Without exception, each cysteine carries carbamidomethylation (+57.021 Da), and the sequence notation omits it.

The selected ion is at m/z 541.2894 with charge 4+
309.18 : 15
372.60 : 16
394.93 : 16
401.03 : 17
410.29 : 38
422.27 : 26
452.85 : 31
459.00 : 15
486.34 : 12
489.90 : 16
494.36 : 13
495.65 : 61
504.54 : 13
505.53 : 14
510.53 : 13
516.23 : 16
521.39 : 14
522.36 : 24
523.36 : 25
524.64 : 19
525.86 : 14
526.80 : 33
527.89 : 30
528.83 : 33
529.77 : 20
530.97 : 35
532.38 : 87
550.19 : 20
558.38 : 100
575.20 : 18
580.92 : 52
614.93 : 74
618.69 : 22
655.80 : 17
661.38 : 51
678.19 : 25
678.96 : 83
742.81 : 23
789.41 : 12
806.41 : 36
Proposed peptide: LHHQSQQQQIQQQQLQR[Label:13C(6)] - near certain, 99%
Precursor error: +4.1 ppm
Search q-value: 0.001
Protein: Mediator of RNA polymerase II transcription subunit 15 (Med15, Q924H2)
Protein positions: 227-243
Residues whose order the peaks leave open: L1-Q4, S5-Q8, Q16-R17
Fragment assignments: 309.18 = y2+, 410.29 = b10+++, 422.27 = y3+, 452.85 = b11+++, 494.36 = b8++, 495.65 = b12+++, 516.23 = b4+, 524.64 = y8++, 550.19 = y4+, 558.38 = b9++, 580.92 = b14+++, 614.93 = b10++, 661.38 = b16+++ or y5-NH3+, 678.19 = y5+, 678.96 = b11++, 742.81 = b12++, 789.41 = y6-NH3+, 806.41 = y6+

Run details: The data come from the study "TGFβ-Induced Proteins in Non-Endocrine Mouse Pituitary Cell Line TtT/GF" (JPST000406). The sample was taken from Mus musculus. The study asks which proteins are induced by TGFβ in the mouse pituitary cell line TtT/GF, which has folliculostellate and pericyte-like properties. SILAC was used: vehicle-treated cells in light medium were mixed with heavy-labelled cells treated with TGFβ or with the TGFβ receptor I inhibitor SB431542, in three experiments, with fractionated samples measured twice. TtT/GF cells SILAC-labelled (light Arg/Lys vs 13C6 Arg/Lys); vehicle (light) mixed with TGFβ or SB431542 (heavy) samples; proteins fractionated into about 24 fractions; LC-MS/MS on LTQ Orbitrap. The proteins were cleaved with trypsin. Spectra were acquired on LTQ Orbitrap. Fragment m/z values are accurate only to about 0.5.